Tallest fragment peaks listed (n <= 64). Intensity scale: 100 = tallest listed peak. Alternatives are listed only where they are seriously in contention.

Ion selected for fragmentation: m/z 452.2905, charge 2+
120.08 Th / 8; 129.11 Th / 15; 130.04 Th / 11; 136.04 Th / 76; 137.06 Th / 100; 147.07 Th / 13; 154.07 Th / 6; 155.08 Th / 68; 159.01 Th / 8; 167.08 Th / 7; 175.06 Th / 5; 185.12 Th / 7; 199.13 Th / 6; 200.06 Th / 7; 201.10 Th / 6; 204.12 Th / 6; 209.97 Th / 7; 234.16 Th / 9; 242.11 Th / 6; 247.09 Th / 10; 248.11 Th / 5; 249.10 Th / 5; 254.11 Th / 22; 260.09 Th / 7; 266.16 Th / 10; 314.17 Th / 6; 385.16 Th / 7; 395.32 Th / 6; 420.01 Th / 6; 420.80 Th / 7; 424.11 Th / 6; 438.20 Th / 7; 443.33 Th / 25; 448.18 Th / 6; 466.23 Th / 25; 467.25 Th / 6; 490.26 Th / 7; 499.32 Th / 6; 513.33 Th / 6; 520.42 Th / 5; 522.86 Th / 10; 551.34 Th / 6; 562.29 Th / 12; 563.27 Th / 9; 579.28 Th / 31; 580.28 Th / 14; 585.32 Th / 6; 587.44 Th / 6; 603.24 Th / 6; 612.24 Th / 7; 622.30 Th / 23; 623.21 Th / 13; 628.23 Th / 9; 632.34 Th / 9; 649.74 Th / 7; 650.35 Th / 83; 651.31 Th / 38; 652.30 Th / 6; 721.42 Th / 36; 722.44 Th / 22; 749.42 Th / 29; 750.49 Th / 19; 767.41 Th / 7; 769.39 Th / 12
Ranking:
1. R[+10.0083]VAELAVK[+8.0142] [99%]
Precursor mass error: -0.4 ppm
Matched intensity: 50%
Bonds covered: 5 of 7
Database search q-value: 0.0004
Protein's organism: Saccharomyces cerevisiae
Peaks accounted for:
137.06 → y1-H2O
650.35 → b6
155.08 → y1
651.31 → b6 iso1
579.28 → b5
749.42 → b7
443.33 → prec-H2O++
466.23 → b4
254.11 → y2
580.28 → b5 iso1
562.29 → b5-NH3
266.16 → b2
632.34 → b6-H2O
467.25 → b4 iso1
551.34 → a5
448.18 → b4-H2O
249.10 → b2-NH3

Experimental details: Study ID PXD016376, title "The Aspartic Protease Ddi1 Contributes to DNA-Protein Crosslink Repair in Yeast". The sample under study is from Saccharomyces cerevisiae. The study asks whether the conserved aspartic protease Ddi1 helps repair DNA-protein crosslinks in budding yeast. Chromatin from yeast lacking WSS1 and DDI1, complemented with either wild-type DDI1 or the protease-dead ddi1-D220A and treated with hydroxyurea, was compared by SILAC proteomics. Experimental condition: material: chromatin fraction. The proteins had been digested by trypsin. Fragment spectra were generated by HCD and measured on Orbitrap Fusion. Fragments were measured at unit resolution, so match them within 0.5 m/z.